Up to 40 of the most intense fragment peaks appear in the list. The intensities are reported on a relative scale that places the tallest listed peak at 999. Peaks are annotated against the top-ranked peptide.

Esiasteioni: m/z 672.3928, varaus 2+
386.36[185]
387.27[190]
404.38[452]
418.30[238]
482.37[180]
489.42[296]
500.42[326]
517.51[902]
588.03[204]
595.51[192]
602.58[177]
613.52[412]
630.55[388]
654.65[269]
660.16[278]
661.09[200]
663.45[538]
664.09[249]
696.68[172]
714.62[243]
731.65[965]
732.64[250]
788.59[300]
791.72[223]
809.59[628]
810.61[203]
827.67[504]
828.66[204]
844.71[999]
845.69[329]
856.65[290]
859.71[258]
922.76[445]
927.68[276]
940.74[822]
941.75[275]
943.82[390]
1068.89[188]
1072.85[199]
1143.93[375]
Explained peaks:
y7 844.71
y6 731.65
y4 517.51
b9 940.74
b8-H2O 809.59
p-H2O^2+ 663.45
b8 827.67
y3 404.38
b9-H2O 922.76
b6 613.52
y8 943.82
y5 630.55
y10 1143.93
y7 13C 845.69
b5 500.42
b9 13C 941.75
y6 13C 732.64
b7 714.62
b8 13C 828.66
b8-H2O 13C 810.61
y9 1072.85
b6-H2O 595.51
y3-NH3 387.27
b10 1068.89
y3-H2O 386.36
b5-H2O 482.37
ID: SLAEVLTLLQEK, probability 0.99
PTMs: none | Precursor mass error: +0.2 ppm | Neutral mass: 1342.771 Da

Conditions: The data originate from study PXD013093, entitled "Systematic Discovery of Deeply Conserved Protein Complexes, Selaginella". Material from Selaginella moellendorffii was analysed. Conditions of this sample: run type: fraction series; material: green tissue; extract: native protein extract, size exclusion chromatography; fraction: SEC fraction 23. The protease used was trypsin. The mass spectrometer used for acquisition was Orbitrap Fusion Lumos. Fragment m/z values are accurate only to about 0.5.